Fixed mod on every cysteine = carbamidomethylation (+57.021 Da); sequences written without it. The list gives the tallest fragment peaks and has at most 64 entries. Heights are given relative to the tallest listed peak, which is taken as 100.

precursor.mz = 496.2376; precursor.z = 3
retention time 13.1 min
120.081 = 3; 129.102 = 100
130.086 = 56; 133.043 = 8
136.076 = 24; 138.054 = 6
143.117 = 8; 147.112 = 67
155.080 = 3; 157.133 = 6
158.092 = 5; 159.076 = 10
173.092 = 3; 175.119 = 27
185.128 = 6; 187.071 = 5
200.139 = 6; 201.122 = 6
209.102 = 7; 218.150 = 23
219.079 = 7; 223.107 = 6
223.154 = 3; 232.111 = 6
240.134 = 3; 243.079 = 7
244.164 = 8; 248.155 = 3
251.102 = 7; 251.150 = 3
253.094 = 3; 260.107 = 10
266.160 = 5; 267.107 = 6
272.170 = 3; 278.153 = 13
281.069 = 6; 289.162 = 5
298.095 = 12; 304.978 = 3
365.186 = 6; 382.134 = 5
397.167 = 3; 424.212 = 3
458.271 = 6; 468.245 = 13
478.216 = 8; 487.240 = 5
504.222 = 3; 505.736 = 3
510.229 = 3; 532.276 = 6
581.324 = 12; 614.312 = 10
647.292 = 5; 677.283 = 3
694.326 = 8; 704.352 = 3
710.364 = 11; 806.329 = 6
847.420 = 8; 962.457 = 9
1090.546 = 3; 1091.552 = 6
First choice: VCHKDHEISYAK 99%
Modifications: only the fixed ones
Formula: C64H99N19O20S
Theoretical neutral mass: 1485.7034 Da
Explained intensity: 67%
Bond coverage: 10 of 11
From protein: E3 ubiquitin-protein ligase UBR4 (Ubr4, A2AN08)
Species: Mus musculus
Identified fragments:
- 129.102: y1-18
- 130.086: y1-17
- 133.043: Imm-C(cam)
- 136.076: Imm-Y
- 147.112: y1
- 200.139: y2-18
- 201.122: y2-17
- 218.150: y2
- 223.107: SY-28 internal
- 232.111: a2
- 251.102: SY internal
- 253.094: DH internal
- 260.107: b2
- 266.160: HK internal
- 267.107: HE internal
- 298.095: CH internal
- 382.134: DHE internal
- 397.167: b3
- 424.212: y7^2
- 468.245: y4
- 510.229: KDHE internal
- 581.324: y5
- 614.312: y10^2
- 694.326: y11^2
- 710.364: y6
- 847.420: y7
- 962.457: y8
- 1090.546: y9

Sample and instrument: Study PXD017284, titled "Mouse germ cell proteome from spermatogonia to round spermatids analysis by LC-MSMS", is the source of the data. The analysed material came from Mus musculus. Sample details: material: male germ cells; time: round spermatids; fraction: fraction 1. The sample was digested using trypsin. Acquisition details: instrument Q Exactive HF, fragmentation HCD.